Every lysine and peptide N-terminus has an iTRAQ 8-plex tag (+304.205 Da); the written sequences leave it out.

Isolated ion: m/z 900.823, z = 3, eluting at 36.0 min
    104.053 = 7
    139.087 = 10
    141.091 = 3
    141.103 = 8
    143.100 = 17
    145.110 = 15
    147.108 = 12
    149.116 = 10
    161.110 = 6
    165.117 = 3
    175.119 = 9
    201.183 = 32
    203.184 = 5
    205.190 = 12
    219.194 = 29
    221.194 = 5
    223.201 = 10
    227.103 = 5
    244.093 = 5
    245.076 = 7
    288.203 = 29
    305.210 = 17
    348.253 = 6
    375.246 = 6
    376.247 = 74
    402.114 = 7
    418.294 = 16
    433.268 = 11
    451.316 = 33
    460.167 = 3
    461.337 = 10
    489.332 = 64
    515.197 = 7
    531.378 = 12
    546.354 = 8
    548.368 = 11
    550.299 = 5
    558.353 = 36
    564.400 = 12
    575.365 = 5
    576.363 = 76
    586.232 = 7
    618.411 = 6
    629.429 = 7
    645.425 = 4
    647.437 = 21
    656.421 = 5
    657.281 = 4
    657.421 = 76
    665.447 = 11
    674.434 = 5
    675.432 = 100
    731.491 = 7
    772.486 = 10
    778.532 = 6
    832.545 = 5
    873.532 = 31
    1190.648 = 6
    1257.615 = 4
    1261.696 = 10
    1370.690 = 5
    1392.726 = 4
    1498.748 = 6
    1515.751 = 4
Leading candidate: LLSLTNEDAMASNEELTIK
P(correct): 99%
Chemical formula: C102[13C]14H198N28[15N]2O40S
Calculated mass: 2699.4513 Da
Intensity explained: 17%
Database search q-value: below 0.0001
Source protein: Endoplasmin (A0A3Q1HP72)
Residues: 117-135
Protein's organism: Acanthochromis polyacanthus
Observed mass: 2699.447 Da
Peak annotations:
  104.053 imm. M
  305.210 whole tag
  418.294 b_1
  451.316 y_1
  531.378 b_2
  564.400 y_2
  618.411 b_3
  647.437 y_3-H2O
  665.447 y_3
  731.491 b_4
  778.532 y_4
  832.545 b_5
  1190.648 b_8
  1261.696 b_9
  1392.726 b_10

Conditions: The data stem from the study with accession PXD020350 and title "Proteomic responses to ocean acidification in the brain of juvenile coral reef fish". Species: Acanthochromis polyacanthus. Sample details: material: whole brain; time: juvenile, 5 weeks old; extract: protein, tryptic peptides, SCX fractionated; mixed channels: control and elevated CO2 (short-term, long-term, inter-generational) for sensitive and tolerant parental phenotypes. Digestion: trypsin. Data acquired on Q Exactive HF.